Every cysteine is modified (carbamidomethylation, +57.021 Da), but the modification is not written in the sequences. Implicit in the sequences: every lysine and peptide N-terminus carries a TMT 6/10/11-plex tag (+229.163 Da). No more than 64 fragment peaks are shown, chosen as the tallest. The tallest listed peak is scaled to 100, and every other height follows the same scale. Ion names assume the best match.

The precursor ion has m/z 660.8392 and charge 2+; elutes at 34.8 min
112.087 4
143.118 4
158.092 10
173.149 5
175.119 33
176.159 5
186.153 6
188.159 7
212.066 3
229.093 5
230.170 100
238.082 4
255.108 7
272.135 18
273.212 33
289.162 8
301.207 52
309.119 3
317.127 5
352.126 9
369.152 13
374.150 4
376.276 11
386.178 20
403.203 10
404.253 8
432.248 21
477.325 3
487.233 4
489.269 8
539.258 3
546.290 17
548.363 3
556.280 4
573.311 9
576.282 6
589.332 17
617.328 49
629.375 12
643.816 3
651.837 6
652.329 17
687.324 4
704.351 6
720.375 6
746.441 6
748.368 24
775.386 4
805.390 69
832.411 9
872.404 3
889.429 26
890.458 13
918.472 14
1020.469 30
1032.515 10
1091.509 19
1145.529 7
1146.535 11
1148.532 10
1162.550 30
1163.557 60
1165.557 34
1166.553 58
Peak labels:
y1+ +R 175.119
y2+ +N 289.162
y3+ +N 403.203
y5+ +GI 573.311
y6+ +M 704.351
y7+ +A 775.386
y8+ +G 832.411
y9+ +G 889.429
y10+ +M 1020.469
b1+ +A 301.207
b2+ +M 432.248
b3+ +G 489.269
b4+ +G 546.290
b5+ +A 617.328
b6+ +M 748.368
b7+ +G 805.390
b8+ +I 918.472
b9+ +N 1032.515
y1-NH3+ 158.092
y2-NH3+ 272.135
y3-NH3+ 386.178
y5-NH3+ 556.280
y6-NH3+ 687.324
y9-NH3+ 872.404
a1+ 273.212
a2+ 404.253
a5+ 589.332
a6+ 720.375
parent-H2O++ 651.837
parent-NH3++ 652.329
internal NN 229.093
internal MGGA 317.127
Imm-R-NH3 112.087
cleaved tag 230.170
Ranking:
1. AMGGAMGINNR (confident)
Elemental formula: C50[13C]4H94N17[15N]O16S2
Error: -0.2 ppm
Bond coverage: 10 of 10
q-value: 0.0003
Precursor neutral mass: 1319.664 Da

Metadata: Organisms in this study: Homo sapiens and Mus musculus. Conditions of this sample: method: TMT isobaric labelling, high pH reversed-phase fractionation, nanoLC-MS/MS DDA; fraction: fraction 11. The digestion used trypsin. Fragmentation technique: HCD.